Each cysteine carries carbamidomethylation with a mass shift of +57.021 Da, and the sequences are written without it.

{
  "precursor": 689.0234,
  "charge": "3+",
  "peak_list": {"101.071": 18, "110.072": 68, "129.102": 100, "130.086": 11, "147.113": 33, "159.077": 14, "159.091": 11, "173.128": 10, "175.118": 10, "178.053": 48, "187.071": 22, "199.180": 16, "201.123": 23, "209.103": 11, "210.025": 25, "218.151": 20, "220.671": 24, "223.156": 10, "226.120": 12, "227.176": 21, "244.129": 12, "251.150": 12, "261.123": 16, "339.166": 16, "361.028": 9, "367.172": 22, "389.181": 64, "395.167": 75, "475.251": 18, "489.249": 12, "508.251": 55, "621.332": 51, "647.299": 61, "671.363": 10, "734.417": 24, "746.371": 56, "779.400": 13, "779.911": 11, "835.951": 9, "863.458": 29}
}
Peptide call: DAAHILIEVNDKVGDEQAK - 0.99
Modifications: none | Calculated monoisotopic mass: 2064.0487 Da | Share of listed intensity explained: 74% | Neutral mass: 2064.048 Da | Residues the ladder does not order: D1-A2, A3-H4, V9-K12, G14-D15, E16-Q17
Peaks accounted for:
101.07	Imm-Q
110.07	Imm-H
129.10	y1-H2O
130.09	y1-NH3
147.11	y1
159.08	a2
187.07	b2
199.18	internal IL-CO
201.12	y2-NH3
209.10	internal AH
218.15	y2
223.16	internal HI-CO
227.18	internal IL
244.13	internal DK
251.15	internal HI
367.17	a4
395.17	b4
475.25	y4
508.25	b5
621.33	b6
647.30	y6
734.42	b7
746.37	y7
779.40	y14²⁺
835.95	y15²⁺
863.46	b8

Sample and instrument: The digesting enzyme was trypsin. Measurements were performed with Orbitrap Fusion as the instrument. Fragments with a clear isotope pattern were recalculated as singly charged ions.